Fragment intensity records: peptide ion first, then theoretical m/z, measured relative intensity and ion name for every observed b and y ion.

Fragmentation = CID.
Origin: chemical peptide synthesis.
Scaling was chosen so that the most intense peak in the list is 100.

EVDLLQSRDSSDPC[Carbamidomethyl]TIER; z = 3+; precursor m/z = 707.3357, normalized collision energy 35
775.377,100 y6
832.389,47 y14 2+
388.192,45 y6 2+
946.444,45 y16 2+
673.315,15 b12 2+
890.404,15 y7
888.931,12 y15 2+
518.293,8 y4
668.302,8 y11 2+
698.372,8 b6
678.324,7 y5
977.436,7 y8
445.705,6 y7 2+
570.313,6 b5
1345.623,4 b12
304.162,3 y2
417.246,3 y3
471.256,3 b8 2+
572.286,3 b10 2+
1064.468,3 y9
1179.495,3 y10
229.118,2 b2
457.229,2 b4
489.221,2 y8 2+
615.802,2 b11 2+
908.923,2 b16 2+
941.505,2 b8
973.444,2 b17 2+
344.145,1 b3
532.737,1 y9 2+
590.251,1 y10 2+
801.857,1 b14 2+
1230.596,1 b11

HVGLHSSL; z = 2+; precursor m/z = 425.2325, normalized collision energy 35
407.240,100 b4
613.330,45 y6
359.685,43 b7 2+
316.169,41 b6 2+
544.299,33 b5
237.135,31 b2
272.653,24 b5 2+
712.399,12 y7
631.331,11 b6
219.134,10 y2
307.169,9 y6 2+
306.166,8 y3
443.225,6 y4
294.156,4 b3
132.102,2 y1
718.363,2 b7
356.703,1 y7 2+
556.309,1 y5

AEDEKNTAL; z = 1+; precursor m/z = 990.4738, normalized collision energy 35
859.379,100 b8
788.342,40 b7
687.294,33 b6
675.367,23 y6
445.157,13 b4
573.251,13 b5
790.394,13 y7
546.325,10 y5
316.114,4 b3

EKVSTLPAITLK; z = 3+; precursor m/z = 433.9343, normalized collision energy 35
321.713,100 y6 2+
642.419,50 y6
329.692,16 b6 2+
658.377,15 b6
545.366,4 y5
378.219,3 b7 2+
413.737,2 b8 2+
474.329,2 y4

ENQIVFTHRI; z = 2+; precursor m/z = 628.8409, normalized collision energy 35
673.378,100 y5
772.446,99 y6
563.294,53 b9 2+
526.310,42 y4
885.531,31 y7
425.262,21 y3
564.320,20 y9 2+
372.151,18 b3
485.235,16 b4
584.304,16 b5
507.298,11 y8 2+
288.203,9 y2
337.193,7 y5 2+
731.372,6 b6
1013.589,6 y8
969.479,4 b8
244.093,3 b2
443.269,3 y7 2+
386.727,2 y6 2+
832.420,2 b7

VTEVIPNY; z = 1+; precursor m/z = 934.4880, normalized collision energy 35
393.177,100 y3
542.318,70 b5
330.166,14 b3
753.414,7 b7
429.234,6 b4
296.124,5 y2
506.261,5 y4
639.371,3 b6

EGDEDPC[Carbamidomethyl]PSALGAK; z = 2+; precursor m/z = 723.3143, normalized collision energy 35
900.461,100 y9
643.377,37 y7
546.325,22 y6
1015.488,17 y10
803.408,14 y8
388.255,5 y4
275.171,4 y3
508.247,4 y10 2+
630.282,4 y12 2+
1171.457,4 b11
431.141,3 b4
459.293,3 y5
658.793,2 y13 2+
1058.373,2 b10
1144.530,2 y11
1299.516,2 b13
987.336,1 b9

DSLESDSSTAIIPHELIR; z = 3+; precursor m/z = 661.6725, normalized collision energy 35
769.912,100 y14 2+
834.434,87 y15 2+
726.396,25 y13 2+
890.976,24 y16 2+
439.266,17 y7 2+
445.193,10 b4
764.441,9 y6
625.367,7 y11 2+
382.724,6 y6 2+
581.851,5 y10 2+
316.150,4 b3
531.327,4 y9 2+
532.225,4 b5
647.252,4 b6
668.883,4 y12 2+
1106.485,4 b11
334.198,3 y5 2+
495.808,3 y8 2+
877.525,3 y7
530.330,2 y4
727.344,2 b14 2+
288.203,1 y2
734.284,1 b7
904.949,1 b17 2+

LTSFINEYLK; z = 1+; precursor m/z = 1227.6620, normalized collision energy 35
666.346,100 y5
968.472,90 b8
779.430,55 y6
926.498,47 y7
552.303,46 y4
1013.530,45 y8
805.409,44 b7
1081.556,37 b9
423.260,23 y3
1114.578,18 y9
562.324,14 b5
449.239,7 b4
676.366,5 b6

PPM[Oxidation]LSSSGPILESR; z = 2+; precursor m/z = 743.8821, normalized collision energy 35
695.356,100 y13 2+
1032.532,62 y10
945.500,50 y9
262.151,38 y2
646.829,38 y12 2+
771.436,38 y7
858.468,38 y8
1145.616,38 y11
1225.613,38 b12
714.414,25 y6
716.328,25 b7
391.194,12 y3
504.278,12 y4
629.296,12 b6
983.487,12 b10